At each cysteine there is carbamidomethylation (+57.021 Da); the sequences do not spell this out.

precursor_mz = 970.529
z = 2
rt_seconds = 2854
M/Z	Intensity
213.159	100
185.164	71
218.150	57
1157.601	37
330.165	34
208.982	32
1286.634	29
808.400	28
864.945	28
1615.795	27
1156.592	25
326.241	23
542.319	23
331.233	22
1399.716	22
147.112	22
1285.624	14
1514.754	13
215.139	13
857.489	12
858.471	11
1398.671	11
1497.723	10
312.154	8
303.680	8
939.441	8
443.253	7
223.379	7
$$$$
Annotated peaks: 147.112 y1 +K, 218.150 y2 +A, 331.233 y3 +I, 857.489 y7, 1156.592 y10 +GNQ, 213.159 b2 +LV, 326.241 b3 +I, 542.319 b5 +TD, 185.164 a2, 215.139 internal IT, 312.154 internal ITD-H2O, 330.165 internal ITD
Proposed peptide: LVITDLEGNQHEFLIAK [near certain, 99%]
Formula: C88H142N22O27; Theoretical neutral mass: 1939.0415 Da; Intensity explained: 58%; Cleavages seen: 8 of 16; Neutral mass: 1939.043 Da; Stretches of unproven order: L1-V2, T4-D5, L6-E7, G8-Q10, H11-L14

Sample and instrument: The biological material was derived from Burkholderia sp. H5.7(2011). Sample conditions: strain: SRS-46; genome: SAMN08567954; material: cells; treatment: uranyl nitrate; dose: 1000 µM uranium; time: 1 day; medium: 4 M medium with 0.04% yeast extract. Digested with trypsin. The mass spectrometer used for acquisition was Q Exactive.